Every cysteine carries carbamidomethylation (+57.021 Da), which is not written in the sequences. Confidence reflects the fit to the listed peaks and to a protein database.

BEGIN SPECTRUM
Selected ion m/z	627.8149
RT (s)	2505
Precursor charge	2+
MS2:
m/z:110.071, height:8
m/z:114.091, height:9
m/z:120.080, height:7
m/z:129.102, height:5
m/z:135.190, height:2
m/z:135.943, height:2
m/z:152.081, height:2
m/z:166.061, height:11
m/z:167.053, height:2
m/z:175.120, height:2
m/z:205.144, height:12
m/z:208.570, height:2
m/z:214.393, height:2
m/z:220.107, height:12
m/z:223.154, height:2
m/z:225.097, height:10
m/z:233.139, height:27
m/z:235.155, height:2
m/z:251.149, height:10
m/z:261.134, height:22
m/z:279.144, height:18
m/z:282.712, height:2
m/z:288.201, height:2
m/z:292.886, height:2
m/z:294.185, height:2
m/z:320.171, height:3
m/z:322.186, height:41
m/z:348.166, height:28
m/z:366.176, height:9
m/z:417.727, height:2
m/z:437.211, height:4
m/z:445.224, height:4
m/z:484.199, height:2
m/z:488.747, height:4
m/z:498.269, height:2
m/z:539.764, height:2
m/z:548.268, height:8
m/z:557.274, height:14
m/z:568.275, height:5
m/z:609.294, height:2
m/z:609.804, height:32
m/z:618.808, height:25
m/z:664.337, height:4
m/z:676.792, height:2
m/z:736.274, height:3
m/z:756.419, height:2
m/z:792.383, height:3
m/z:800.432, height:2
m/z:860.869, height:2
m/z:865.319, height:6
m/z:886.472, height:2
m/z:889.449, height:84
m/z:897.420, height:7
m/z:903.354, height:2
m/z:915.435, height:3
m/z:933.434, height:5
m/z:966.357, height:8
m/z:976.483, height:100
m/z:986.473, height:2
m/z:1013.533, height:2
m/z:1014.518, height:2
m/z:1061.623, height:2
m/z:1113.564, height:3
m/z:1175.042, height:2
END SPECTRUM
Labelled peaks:
175.120,y1 +R
322.186,y2 +F
437.211,y3 +D
664.337,y5 +QV
889.449,y7 +PQ
445.224,y7^2
976.483,y8 +S
488.747,y8^2
557.274,y9^2 +H
279.144,b2 +(+42.01)-VH
366.176,b3 +S
933.434,b8
548.268,y9-H2O^2
261.134,b2-H2O
348.166,b3-H2O
915.435,b8-H2O
114.091,a1
251.149,a2
618.808,precursor-H2O^2
225.097,internal HS
568.275,internal PQQVD
110.071,imm(H)
120.080,imm(F)
Shortlist: {"(+42.01)-VHSPQQVDFR": "high"}
Formula: C55H83N17O17
Calculated mass: 1253.6153 Da
Mass error: -0.0 ppm
Explained intensity: 70%
Cleavages seen: 7 of 9
Source protein: Myosin light chain kinase, smooth muscle (MYLK, Q15746)
Residues: 945-954
Species: Homo sapiens
Order not fixed by the main ion series: P4-Q5, Q6-V7

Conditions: The analysed material came from Homo sapiens. The enzyme used for digestion was trypsin. The technique used to fragment the peptides was HCD.